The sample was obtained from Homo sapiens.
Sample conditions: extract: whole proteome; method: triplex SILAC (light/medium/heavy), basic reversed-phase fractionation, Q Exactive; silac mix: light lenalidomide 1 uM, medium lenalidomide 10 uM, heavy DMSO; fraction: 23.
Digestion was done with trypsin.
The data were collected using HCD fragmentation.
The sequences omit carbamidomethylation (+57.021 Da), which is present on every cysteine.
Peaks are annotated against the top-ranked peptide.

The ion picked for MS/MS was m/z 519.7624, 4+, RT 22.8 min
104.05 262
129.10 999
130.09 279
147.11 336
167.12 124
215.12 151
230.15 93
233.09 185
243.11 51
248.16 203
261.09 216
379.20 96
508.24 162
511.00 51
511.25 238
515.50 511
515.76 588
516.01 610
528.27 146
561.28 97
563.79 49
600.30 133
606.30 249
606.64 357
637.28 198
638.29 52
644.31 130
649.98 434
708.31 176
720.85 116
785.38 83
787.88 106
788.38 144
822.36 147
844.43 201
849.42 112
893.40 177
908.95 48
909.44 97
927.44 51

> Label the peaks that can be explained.
m/z 147.11: y1+
m/z 248.16: y2+
m/z 379.20: y3+
m/z 508.24: y4+
m/z 637.28: y5+
m/z 708.31: y6+
m/z 822.36: y7+
m/z 893.40: y8+
m/z 511.25: y9++
m/z 787.88: y13++
m/z 844.43: y14++
m/z 908.95: y15++
m/z 606.30: y15+++
m/z 649.98: y16+++
m/z 528.27: b8++
m/z 849.42: b14++
m/z 129.10: y1-H2O+
m/z 130.09: y1-NH3+
m/z 230.15: y2-H2O+
m/z 243.11: b2-NH3+
m/z 515.50: precursor-NH3++++
m/z 233.09: internal MT
m/z 261.09: internal ME
m/z 104.05: M immonium
m/z 515.76: precursor-NH3++++ isotope
m/z 516.01: precursor-NH3++++ 2nd isotope
m/z 606.64: y15+++ isotope
m/z 788.38: y13++ isotope
m/z 909.44: y15++ isotope

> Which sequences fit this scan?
{"KMEIYRPHKANAEEMTK": 0.99}

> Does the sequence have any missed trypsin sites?
2, after K1 and K9.